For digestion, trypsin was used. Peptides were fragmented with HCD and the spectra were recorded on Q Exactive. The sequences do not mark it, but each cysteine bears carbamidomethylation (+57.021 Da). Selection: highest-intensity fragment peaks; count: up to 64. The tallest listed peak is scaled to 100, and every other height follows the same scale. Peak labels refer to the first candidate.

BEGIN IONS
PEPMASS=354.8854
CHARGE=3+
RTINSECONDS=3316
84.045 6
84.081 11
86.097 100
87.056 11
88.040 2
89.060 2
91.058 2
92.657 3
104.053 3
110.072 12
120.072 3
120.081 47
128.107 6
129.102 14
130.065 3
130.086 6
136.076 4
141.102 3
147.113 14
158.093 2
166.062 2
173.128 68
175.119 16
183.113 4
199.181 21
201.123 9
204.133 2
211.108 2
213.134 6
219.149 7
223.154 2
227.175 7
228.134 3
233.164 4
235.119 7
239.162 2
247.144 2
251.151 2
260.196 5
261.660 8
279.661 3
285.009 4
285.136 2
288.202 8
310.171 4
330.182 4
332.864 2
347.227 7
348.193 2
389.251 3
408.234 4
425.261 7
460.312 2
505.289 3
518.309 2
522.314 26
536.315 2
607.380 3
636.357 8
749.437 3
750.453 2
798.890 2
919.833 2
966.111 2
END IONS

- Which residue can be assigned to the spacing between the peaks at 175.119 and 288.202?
  With a residue mass of 113.084, leucine or isoleucine (L/I) matches the gap of 113.083.

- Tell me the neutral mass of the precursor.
  M = (m/z − 1.00728) × 3 = 1061.634 Da.

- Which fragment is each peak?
  - y1+, 175.119
- y2+, 288.202
- y3+, 425.261
- y3++, 213.134
- y4+, 522.314
- y4++, 261.660
- y5+, 636.357
- y6+, 749.437
- b2+, 201.123
- y1-NH3+, 158.093
- y3-NH3+, 408.234
- y4-NH3+, 505.289
- y5-NH3++, 310.171
- b2-H2O+, 183.113
- a2+, 173.128
- int LL-CO, 199.181
- int HL-CO, 223.154
- int LL, 227.175
- int LN, 228.134
- int PH, 235.119
- int HL, 251.151
- immonium L/I, 86.097
- immonium N, 87.056
- immonium H, 110.072

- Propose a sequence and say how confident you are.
  * SLLLNPHLR (99%)